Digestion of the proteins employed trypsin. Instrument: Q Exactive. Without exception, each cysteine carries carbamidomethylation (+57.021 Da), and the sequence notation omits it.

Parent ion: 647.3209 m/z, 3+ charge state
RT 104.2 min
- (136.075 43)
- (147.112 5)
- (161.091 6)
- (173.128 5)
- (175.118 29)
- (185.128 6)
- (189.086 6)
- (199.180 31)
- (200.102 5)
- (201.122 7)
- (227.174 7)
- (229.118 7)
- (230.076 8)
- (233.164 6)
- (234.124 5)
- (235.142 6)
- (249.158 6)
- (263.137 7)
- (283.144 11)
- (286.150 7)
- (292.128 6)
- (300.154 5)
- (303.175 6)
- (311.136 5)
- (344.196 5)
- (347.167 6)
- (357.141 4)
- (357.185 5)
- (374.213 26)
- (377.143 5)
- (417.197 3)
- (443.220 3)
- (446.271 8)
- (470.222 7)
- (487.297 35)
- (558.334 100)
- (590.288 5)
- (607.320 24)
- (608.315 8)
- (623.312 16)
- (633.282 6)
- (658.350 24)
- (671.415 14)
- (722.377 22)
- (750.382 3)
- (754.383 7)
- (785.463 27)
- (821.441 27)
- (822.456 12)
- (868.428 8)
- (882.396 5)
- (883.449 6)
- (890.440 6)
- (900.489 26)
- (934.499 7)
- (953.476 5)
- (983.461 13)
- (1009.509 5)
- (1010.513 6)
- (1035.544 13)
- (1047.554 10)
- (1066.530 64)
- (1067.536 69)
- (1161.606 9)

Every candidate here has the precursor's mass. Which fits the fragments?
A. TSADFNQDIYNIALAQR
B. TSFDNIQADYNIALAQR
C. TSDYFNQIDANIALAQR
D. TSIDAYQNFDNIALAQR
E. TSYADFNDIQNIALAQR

D. Tally of matched b and y ions: 8 for A, 8 for B, 8 for C, 12 for D and 8 for E.

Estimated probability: 99%
Peak annotations:
| m/z | ion |
|---|---|
| 136.075 | imm Y |
| 161.091 | a2+ |
| 173.128 | SI-CO internal |
| 175.118 | y1+ |
| 185.128 | IA internal |
| 189.086 | b2+ |
| 200.102 | AQ internal |
| 201.122 | SI internal |
| 229.118 | ID internal |
| 230.076 | DN internal |
| 286.150 | y2-NH3+ |
| 292.128 | YQ internal |
| 300.154 | IDA internal |
| 303.175 | y2+ |
| 357.185 | y3-NH3+ |
| 374.213 | y3+ |
| 377.143 | NFD internal |
| 417.197 | b4+ |
| 470.222 | b5-H2O+ |
| 487.297 | y4+ |
| 558.334 | y5+ |
| 633.282 | b6-H2O+ |
| 671.415 | y6+ |
| 785.463 | y7+ |
| 883.449 | y8-NH3+ |
| 900.489 | y8+ |
| 1047.554 | y9+ |
| 1161.606 | y10+ |